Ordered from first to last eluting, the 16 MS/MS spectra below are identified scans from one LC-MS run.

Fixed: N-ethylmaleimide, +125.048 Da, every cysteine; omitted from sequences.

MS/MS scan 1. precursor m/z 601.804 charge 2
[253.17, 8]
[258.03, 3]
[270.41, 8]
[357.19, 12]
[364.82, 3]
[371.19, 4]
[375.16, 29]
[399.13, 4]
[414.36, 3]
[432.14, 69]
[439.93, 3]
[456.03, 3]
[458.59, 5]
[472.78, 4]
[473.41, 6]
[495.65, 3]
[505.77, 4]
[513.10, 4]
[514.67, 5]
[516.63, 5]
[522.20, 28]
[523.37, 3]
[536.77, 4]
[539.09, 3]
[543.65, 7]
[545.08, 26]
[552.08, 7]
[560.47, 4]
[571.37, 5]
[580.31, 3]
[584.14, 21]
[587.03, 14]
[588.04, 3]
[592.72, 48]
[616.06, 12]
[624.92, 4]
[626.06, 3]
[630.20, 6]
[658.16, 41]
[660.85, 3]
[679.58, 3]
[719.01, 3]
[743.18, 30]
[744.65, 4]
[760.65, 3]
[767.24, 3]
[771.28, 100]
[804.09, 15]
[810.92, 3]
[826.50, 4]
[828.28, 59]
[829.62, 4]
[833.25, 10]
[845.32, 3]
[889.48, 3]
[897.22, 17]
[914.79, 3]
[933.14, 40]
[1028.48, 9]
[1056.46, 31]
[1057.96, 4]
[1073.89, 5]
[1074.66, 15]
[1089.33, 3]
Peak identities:
ion	m/z
b7	771.28
y3	432.14
b8	828.28
prec-H2O++	592.72
b6	658.16
y8	933.14
b9	1056.46
y2	375.16
y4	545.08
y7	804.09
b5	587.03
y2-H2O	357.19
y5	616.06
a6	630.20
b3	399.13
a3	371.19
b5 13C	588.04
y9	1089.33
b4	456.03
Proposed sequence: IREGMAIGCK 0.99
Modifications: only the fixed ones
Bond coverage: 9 of 9
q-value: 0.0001
Order taken from the database: none

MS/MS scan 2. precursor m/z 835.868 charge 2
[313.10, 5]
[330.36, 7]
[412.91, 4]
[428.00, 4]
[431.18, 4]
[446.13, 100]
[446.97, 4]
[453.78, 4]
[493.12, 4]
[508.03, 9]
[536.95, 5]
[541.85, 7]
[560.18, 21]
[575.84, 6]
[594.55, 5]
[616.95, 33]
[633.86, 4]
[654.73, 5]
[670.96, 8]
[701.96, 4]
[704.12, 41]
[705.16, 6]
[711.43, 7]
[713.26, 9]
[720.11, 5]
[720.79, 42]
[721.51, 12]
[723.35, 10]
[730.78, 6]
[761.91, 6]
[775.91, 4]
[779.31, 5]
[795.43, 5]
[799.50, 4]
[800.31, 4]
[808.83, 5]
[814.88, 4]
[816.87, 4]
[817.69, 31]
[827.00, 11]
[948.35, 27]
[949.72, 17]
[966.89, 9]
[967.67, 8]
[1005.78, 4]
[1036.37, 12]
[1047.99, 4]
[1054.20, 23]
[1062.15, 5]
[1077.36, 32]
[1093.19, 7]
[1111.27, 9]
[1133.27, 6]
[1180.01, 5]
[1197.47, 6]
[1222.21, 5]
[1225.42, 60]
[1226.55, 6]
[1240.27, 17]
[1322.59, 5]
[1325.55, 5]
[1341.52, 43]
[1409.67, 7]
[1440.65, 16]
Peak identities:
ion	m/z
y4	446.13
b11	1225.42
y12	1341.52
y13++	720.79
y7	704.12
y6	616.95
y10	1077.36
y9	948.35
b9	1054.20
y5	560.18
y11	1240.27
y13	1440.65
b9-H2O	1036.37
prec-H2O++	827.00
b6	723.35
b10	1111.27
b13	1409.67
b11 13C	1226.55
a11	1197.47
b12	1322.59
y4 13C	446.97
b4	431.18
Proposed sequence: MVVTYEDESGNPSSR 0.99
Modifications: none
Bond coverage: 11 of 14
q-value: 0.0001
Order taken from the database: M1-V2, D7-E8, S14-R15

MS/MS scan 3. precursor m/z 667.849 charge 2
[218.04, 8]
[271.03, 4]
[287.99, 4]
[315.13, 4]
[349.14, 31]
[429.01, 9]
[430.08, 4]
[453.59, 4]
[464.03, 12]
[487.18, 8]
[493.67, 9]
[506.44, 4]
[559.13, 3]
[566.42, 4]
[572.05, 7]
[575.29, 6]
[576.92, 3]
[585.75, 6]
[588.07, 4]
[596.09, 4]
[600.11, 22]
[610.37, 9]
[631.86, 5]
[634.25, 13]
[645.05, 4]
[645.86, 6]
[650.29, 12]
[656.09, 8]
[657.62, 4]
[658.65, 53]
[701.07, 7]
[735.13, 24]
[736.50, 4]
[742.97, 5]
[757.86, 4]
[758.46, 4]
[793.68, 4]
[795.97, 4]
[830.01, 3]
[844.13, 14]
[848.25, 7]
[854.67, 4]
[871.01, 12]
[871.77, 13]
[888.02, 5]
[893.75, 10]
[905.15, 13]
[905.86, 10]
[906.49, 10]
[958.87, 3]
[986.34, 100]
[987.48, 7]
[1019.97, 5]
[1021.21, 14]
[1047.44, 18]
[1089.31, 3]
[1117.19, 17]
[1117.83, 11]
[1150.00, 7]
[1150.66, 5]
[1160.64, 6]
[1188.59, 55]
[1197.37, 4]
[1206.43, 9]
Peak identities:
ion	m/z
b9	986.34
b11	1188.59
prec-H2O++	658.65
y3	349.14
y7	735.13
b5	600.11
y10	1047.44
y6	634.25
y4	464.03
b9++	493.67
y2	218.04
b4	487.18
y8	848.25
b6	701.07
b9 13C	987.48
b2-NH3	271.03
b2	287.99
b7	758.46
Proposed sequence: MRAQITGLDMAK 0.99
Modifications: none
Bond coverage: 9 of 11
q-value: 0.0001
Order taken from the database: M1-R2, A3-Q4

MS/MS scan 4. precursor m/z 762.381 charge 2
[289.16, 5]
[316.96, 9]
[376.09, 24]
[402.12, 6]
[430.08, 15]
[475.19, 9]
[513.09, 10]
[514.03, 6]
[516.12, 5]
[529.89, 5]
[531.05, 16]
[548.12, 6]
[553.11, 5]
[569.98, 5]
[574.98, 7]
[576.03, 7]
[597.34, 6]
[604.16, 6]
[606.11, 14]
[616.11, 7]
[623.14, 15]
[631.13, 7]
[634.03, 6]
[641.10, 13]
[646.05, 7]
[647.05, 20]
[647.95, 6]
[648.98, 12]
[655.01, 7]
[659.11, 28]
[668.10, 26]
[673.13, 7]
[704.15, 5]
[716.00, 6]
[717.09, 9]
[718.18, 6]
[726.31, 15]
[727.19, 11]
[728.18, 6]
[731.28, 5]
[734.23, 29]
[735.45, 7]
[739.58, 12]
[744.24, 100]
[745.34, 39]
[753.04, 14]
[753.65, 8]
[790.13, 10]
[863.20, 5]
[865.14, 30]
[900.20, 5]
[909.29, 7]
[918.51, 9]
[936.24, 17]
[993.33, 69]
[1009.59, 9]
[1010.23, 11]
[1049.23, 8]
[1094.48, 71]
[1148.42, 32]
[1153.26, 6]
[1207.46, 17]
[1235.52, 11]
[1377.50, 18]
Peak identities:
ion	m/z
y11	1094.48
y10	993.33
b11	1148.42
y8	865.14
y7	734.23
b7	659.11
y13++	668.10
y4	376.09
b14	1377.50
y9	936.24
y12	1207.46
b5	531.05
b4	430.08
y6	606.11
prec-H2O++	753.04
b7-H2O	641.10
b12	1235.52
b5-H2O	513.09
b8	790.13
y5	475.19
b3	316.96
b10	1049.23
a7	631.13
a4	402.12
y12++	604.16
b9-H2O	900.20
Proposed sequence: TSQITGAMQMVSAAK 0.99
Modifications: none
Bond coverage: 12 of 14
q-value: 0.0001
Order taken from the database: T1-S2

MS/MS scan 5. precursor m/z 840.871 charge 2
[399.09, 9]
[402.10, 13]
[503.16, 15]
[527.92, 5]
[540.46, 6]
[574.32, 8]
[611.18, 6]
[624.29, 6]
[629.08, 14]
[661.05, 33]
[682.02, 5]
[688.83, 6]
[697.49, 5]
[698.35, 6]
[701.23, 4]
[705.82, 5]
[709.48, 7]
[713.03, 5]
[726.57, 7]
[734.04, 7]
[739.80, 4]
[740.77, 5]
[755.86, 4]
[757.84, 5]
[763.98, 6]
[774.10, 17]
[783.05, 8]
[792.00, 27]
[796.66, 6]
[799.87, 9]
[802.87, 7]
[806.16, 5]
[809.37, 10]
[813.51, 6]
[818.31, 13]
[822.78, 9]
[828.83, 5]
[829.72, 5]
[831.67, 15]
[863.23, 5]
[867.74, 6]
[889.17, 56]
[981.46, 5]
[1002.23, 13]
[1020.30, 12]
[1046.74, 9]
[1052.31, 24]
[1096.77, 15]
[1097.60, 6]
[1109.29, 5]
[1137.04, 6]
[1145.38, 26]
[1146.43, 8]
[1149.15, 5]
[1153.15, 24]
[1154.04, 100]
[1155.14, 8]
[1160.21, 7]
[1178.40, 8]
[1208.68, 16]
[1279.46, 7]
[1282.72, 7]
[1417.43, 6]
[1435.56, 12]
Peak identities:
ion	m/z
y8	889.17
y7	661.05
b6	792.00
y10	1153.15
y9	1052.31
b6-H2O	774.10
prec-H2O++	831.67
y5	503.16
b5	629.08
y4	402.10
b7-H2O	1002.23
b12	1435.56
b7	1020.30
b3	399.09
y6	574.32
b9	1178.40
b9-H2O	1160.21
b10	1279.46
b12-H2O	1417.43
b5-H2O	611.18
y12++	698.35
b4	527.92
Proposed sequence: GCLETYCSATGVAR 0.99
Modifications: only the fixed ones
Bond coverage: 10 of 13
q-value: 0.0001
Order taken from the database: G1-C2, G11-V12, A13-R14

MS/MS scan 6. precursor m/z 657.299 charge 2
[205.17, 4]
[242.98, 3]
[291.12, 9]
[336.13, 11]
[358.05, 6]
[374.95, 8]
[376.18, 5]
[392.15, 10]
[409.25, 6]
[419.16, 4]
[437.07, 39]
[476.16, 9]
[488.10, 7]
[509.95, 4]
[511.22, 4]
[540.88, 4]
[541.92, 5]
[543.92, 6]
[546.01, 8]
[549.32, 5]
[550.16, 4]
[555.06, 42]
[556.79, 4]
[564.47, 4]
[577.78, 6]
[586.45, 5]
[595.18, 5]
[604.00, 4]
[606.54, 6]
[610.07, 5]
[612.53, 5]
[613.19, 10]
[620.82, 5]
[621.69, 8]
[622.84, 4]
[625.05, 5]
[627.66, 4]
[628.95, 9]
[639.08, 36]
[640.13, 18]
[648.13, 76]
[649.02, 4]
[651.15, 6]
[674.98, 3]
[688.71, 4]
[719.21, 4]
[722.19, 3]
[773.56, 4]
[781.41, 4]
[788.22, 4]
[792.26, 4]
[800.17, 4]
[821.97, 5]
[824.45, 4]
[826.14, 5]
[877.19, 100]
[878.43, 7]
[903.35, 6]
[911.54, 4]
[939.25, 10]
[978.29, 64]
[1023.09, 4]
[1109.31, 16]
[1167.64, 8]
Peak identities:
ion	m/z
y6	877.19
prec-H2O++	648.13
y7	978.29
y8++	555.06
b4	437.07
y8	1109.31
b3	336.13
b8	939.25
y9++	628.95
y2	374.95
y8-H2O++	546.01
y3	488.10
y2-NH3	358.05
y4	651.15
b7	826.14
b4-H2O	419.16
Proposed sequence: GFMTPEYICK 0.99
Modifications: only the fixed ones
Bond coverage: 7 of 9
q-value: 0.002
Order taken from the database: P5-E6, C9-K10

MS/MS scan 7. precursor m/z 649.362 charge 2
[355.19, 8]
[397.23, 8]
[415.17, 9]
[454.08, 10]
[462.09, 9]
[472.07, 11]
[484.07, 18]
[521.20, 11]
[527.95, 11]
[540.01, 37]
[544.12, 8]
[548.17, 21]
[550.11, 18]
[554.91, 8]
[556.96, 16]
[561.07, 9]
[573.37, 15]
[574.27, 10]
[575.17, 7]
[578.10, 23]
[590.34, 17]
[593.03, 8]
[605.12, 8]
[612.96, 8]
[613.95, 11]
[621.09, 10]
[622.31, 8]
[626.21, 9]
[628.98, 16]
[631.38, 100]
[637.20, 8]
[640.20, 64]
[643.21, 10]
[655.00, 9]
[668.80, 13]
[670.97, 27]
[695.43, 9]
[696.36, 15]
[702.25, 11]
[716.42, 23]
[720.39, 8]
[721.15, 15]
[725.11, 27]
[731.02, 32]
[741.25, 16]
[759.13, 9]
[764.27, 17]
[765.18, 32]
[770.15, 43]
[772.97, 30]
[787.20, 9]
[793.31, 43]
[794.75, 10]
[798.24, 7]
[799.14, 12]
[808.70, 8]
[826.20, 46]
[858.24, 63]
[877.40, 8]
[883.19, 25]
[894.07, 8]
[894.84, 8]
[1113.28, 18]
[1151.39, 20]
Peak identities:
ion	m/z
prec-H2O++	640.20
y7	826.20
y6	725.11
y5	578.10
b11	1151.39
y10	1113.28
b5	472.07
b7-H2O	702.25
y4	521.20
b5-H2O	454.08
b8-H2O	759.13
y5-NH3	561.07
b7	720.39
a9	877.40
Proposed sequence: LASSLTFGQFVK 0.99
Modifications: none
Bond coverage: 6 of 11
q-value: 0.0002
Order taken from the database: L1-A2, S3-L5, Q9-V11

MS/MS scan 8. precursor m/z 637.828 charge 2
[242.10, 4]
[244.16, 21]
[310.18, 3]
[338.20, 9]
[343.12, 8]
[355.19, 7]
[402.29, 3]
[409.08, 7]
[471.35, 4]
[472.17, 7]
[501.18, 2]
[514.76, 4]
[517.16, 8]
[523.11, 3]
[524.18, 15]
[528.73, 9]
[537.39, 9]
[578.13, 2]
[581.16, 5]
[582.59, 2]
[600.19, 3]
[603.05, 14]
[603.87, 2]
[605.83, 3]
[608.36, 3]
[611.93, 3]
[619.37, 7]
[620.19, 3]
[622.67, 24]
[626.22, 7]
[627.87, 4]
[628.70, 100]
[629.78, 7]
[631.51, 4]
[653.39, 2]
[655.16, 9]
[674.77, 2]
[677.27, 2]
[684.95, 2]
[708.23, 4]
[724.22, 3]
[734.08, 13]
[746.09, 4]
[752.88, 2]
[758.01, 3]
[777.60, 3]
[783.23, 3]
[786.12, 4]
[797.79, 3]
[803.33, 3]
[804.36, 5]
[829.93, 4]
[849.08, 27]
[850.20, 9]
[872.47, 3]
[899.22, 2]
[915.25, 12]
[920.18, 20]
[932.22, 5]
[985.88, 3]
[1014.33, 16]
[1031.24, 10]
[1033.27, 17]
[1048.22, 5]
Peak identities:
ion	m/z
prec-H2O++	628.70
y7	849.08
y2	244.16
y8	920.18
y9	1033.27
b9-NH3	1014.33
b5-NH3	524.18
y5	603.05
y6	734.08
b8-NH3	915.25
b9	1031.24
y7 13C	850.20
b3-NH3	338.20
b6-NH3	655.16
y9++	517.16
y3	343.12
b3	355.19
y4	472.17
b4-NH3	409.08
b8	932.22
b7-NH3	786.12
b2	242.10
b7	803.33
b5-H2O	523.11
y5 13C	603.87
Proposed sequence: QLLADMMEVPK 0.99
Modifications: none
Bond coverage: 8 of 10
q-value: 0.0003
Order taken from the database: Q1-L2, P10-K11

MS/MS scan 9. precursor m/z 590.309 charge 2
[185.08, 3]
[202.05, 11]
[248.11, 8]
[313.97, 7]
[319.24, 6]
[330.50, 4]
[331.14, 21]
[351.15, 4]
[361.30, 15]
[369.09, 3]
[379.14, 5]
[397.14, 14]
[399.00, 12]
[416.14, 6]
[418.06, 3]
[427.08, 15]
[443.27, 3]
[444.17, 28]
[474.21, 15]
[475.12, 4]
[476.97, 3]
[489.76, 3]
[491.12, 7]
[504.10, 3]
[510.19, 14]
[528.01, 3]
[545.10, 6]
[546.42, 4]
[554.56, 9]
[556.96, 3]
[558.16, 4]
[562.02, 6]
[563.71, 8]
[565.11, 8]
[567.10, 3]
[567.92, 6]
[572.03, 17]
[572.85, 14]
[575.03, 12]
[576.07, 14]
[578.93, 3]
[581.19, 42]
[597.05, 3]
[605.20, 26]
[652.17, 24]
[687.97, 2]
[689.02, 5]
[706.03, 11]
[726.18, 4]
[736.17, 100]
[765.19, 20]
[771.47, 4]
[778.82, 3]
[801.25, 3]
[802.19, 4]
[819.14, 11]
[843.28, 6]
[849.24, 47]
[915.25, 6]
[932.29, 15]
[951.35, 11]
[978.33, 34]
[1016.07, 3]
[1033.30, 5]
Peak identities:
ion	m/z
y6	736.17
y7	849.24
prec-H2O++	581.19
y8	978.33
b4	444.17
y5	605.20
b3	331.14
b4-NH3	427.08
y4	474.21
y3	361.30
b8	932.29
b5	575.03
b7	819.14
b2	202.05
b6	706.03
y2	248.11
b3-NH3	313.97
b8-NH3	915.25
b6-NH3	689.02
b9	1033.30
b7-NH3	802.19
b5-NH3	558.16
y4 13C	475.12
b2-NH3	185.08
b5-H2O	556.96
y8++	489.76
b7-H2O	801.25
b6-H2O	687.97
Proposed sequence: SNEIMMLLTK 0.99
Modifications: none
Bond coverage: 8 of 9
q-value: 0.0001
Order taken from the database: S1-N2

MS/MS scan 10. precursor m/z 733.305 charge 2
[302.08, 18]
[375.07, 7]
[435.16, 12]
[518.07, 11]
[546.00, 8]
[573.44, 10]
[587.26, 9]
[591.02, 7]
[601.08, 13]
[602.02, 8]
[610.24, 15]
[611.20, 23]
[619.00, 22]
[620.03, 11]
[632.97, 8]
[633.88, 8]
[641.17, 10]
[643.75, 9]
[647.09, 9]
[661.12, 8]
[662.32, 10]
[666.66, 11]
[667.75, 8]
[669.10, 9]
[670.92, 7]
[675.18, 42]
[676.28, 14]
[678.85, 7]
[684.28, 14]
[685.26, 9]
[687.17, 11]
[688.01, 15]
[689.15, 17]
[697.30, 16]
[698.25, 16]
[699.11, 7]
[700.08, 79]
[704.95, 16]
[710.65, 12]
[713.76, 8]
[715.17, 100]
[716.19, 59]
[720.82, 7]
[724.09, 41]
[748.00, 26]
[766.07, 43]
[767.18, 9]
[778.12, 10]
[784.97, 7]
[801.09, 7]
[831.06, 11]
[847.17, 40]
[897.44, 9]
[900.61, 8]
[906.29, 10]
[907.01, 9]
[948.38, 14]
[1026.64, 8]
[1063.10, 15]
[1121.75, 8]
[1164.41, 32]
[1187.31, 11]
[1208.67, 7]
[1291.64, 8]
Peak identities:
ion	m/z
y5	700.08
b6	766.07
prec-H2O++	724.09
y6	847.17
y9	1164.41
b6-H2O	748.00
b5	619.00
b2	302.08
y8	1063.10
y7	948.38
b5-H2O	601.08
b4	518.07
b5 13C	620.03
b6 13C	767.18
a5	591.02
a3	375.07
Proposed sequence: DWTDTFPECAR 0.99
Modifications: only the fixed ones
Bond coverage: 5 of 10
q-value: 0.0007
Order taken from the database: D1-W2, P7-R11

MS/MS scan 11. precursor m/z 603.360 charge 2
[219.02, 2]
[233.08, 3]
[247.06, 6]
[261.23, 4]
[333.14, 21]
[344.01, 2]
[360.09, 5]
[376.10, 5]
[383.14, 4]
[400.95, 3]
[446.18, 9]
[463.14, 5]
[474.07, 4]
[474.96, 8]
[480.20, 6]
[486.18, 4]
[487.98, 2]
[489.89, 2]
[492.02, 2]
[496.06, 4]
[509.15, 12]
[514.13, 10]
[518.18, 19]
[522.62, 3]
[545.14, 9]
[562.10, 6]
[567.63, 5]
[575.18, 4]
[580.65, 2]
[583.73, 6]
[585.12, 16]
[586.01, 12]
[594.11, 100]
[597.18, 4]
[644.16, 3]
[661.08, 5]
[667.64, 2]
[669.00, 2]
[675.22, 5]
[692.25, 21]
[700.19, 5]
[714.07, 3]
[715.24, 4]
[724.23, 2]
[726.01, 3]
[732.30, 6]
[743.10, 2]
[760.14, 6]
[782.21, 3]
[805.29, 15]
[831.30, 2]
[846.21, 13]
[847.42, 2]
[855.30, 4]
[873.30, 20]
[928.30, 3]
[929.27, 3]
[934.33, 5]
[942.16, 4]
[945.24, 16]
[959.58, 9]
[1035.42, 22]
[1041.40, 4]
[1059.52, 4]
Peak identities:
ion	m/z
prec-H2O++	594.11
y9	1035.42
y3	333.14
y6	692.25
b8	873.30
y9++	518.18
y7	805.29
y9-H2O++	509.15
b5	514.13
y4	446.18
y5	545.14
b7	760.14
y6-NH3	675.22
b6	661.08
y8	934.33
b8-H2O	855.30
b5-H2O	496.06
b10-H2O	1041.40
b10	1059.52
b4-H2O	383.14
b4	400.95
Proposed sequence: VATEIFVLSVK 0.99
Modifications: none
Bond coverage: 8 of 10
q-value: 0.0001
Order taken from the database: V1-A2, S9-V10

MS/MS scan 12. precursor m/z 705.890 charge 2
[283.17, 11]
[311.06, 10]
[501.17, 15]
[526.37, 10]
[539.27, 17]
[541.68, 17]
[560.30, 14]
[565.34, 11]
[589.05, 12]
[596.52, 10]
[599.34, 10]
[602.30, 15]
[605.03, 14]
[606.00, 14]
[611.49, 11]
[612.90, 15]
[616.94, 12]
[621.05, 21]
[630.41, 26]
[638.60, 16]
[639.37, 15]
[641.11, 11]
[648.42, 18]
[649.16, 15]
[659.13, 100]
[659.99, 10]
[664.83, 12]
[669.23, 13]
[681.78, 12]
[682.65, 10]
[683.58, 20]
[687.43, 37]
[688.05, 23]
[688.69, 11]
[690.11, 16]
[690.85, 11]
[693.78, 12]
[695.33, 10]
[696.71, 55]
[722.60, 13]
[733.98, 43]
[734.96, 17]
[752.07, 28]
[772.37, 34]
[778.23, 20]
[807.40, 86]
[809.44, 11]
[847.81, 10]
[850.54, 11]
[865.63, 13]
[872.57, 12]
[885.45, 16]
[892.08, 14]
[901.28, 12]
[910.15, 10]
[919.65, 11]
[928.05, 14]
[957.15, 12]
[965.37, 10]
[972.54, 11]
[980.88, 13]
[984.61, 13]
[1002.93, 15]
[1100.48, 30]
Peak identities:
ion	m/z
y7	659.13
prec-H2O++	696.71
y8	772.37
y12	1100.48
y9	885.45
y6	602.30
y5	501.17
b8	809.44
b2	311.06
y7 13C	659.99
Proposed sequence: YFGGTLLGTGGLVR 0.90
Modifications: none
Bond coverage: 6 of 13
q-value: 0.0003
Order taken from the database: Y1-F2, G3-T5, G10-R14

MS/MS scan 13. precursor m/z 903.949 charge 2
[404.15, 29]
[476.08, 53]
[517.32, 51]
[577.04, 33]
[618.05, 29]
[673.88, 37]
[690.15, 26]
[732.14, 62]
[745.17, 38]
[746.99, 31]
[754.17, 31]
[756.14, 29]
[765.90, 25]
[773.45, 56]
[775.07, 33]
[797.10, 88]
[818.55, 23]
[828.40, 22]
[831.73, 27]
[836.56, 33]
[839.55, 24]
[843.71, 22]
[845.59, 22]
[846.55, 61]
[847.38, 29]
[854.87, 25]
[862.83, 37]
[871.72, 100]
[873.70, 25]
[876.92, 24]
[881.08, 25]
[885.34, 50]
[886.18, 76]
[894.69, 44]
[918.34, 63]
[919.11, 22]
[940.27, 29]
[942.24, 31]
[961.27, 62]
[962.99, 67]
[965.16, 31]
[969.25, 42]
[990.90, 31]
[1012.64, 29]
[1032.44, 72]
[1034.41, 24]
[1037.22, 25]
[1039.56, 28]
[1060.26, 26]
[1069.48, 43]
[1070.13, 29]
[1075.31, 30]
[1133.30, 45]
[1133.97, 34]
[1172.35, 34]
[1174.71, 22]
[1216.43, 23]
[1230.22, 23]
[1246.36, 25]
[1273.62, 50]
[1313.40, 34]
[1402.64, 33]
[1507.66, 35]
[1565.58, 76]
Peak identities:
ion	m/z
y8	1032.44
y7	918.34
y6	732.14
y4	517.32
y9	1133.30
prec-H2O++	894.69
y13	1507.66
b7	775.07
y13++	754.17
b9	1075.31
y3	404.15
y5	618.05
y10	1246.36
Proposed sequence: WLGGM(ox)LTNWNTIQTR 0.99
Modifications: oxidation on M5
Bond coverage: 9 of 14
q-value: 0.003
Order taken from the database: W1-L2, G3-M5, Q13-R15

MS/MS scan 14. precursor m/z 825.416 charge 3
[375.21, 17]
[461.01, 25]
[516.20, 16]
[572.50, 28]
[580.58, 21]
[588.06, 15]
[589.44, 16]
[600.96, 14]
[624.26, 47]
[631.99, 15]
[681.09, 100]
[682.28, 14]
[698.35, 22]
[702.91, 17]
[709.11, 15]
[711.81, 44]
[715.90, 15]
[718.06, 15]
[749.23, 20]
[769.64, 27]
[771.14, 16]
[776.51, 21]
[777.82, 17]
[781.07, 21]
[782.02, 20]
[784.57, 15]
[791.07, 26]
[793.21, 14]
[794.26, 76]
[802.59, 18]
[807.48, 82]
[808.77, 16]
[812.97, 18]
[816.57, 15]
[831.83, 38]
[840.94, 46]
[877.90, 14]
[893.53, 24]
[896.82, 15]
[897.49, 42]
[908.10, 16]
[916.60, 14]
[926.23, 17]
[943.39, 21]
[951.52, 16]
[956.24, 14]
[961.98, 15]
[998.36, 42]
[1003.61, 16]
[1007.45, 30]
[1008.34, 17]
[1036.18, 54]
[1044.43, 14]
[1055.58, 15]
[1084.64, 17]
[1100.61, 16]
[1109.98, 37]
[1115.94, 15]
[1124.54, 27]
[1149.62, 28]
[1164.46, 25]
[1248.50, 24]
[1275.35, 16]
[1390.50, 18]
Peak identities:
ion	m/z
y6	681.09
y7	794.26
b21++	1036.18
y5	624.26
b17++	840.94
b20-H2O++	998.36
b18++	897.49
b17-H2O++	831.83
y21++	1109.98
b20++	1007.45
b23++	1164.46
y4	461.01
y8	893.53
y14++	749.23
b19++	926.23
b22++	1100.61
y6 13C	682.28
Proposed sequence: AALSDNGLVHGMTVSQVLGYGEQK 0.90
Modifications: none
Bond coverage: 10 of 23
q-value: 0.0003
Order taken from the database: A1-L3, S4-H10, G11-Q16

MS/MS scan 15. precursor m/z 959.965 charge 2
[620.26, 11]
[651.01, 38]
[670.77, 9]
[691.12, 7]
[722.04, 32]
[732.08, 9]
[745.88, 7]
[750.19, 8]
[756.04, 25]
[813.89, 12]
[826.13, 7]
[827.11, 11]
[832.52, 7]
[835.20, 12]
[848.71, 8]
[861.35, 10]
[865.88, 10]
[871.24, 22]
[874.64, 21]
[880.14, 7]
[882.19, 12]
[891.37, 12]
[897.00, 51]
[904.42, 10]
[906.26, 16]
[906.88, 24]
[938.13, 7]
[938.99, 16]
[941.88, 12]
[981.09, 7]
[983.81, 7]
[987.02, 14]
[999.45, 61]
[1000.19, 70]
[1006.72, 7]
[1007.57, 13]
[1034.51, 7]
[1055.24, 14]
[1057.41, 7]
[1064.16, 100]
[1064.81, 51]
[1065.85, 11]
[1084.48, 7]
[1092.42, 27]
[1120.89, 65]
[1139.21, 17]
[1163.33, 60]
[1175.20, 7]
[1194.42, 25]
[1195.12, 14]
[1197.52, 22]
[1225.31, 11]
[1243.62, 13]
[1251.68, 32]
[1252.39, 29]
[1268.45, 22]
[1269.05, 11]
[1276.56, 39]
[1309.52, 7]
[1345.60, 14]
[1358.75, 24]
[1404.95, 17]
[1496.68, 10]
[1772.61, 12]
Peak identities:
ion	m/z
y9	1163.33
y10	1276.56
y4	651.01
y5	722.04
y8	1092.42
b7	756.04
b11	1197.52
b12	1268.45
y14++	874.64
y6	835.20
b15	1772.61
b8	827.11
b13	1496.68
y14-H2O++	865.88
b10	1084.48
b9-H2O	938.13
Proposed sequence: GISEQQIAEQLACFEK 0.99
Modifications: only the fixed ones
Bond coverage: 9 of 15
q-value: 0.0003
Order taken from the database: G1-I2, S3-Q6, E9-Q10, F14-E15

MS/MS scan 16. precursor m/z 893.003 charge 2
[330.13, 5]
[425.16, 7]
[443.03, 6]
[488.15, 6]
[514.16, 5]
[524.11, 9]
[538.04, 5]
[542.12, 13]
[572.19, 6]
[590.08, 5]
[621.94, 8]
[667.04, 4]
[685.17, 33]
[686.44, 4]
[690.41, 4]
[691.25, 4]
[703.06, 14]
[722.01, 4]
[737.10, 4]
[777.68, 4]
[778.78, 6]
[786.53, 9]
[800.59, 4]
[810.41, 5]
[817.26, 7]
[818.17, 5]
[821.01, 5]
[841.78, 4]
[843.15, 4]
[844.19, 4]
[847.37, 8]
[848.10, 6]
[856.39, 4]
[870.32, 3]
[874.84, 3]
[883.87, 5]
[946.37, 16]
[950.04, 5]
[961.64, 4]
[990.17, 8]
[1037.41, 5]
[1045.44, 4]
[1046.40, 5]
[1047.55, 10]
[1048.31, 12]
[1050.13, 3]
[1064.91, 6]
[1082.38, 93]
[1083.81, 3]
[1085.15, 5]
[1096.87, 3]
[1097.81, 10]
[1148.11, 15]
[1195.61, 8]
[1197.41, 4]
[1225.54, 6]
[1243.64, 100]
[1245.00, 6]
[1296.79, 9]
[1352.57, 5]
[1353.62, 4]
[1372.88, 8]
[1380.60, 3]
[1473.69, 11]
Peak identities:
ion	m/z
y11	1243.64
y8	946.37
b5	542.12
y13	1473.69
b5-H2O	524.11
y12	1372.88
y7	817.26
y11-H2O	1225.54
y4	488.15
prec-H2O++	883.87
y7 13C	818.17
y9	1045.44
Proposed sequence: VLVTEPTVEDTISILR 0.99
Modifications: none
Bond coverage: 7 of 15
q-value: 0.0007
Order taken from the database: V1-V3, P6-T7, D10-I12, S13-R16

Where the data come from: Proteins were cut into peptides with trypsin. Instrument: Orbitrap Fusion Lumos; fragmentation: CID. Fragments were measured at unit resolution, so match them within 0.5 m/z.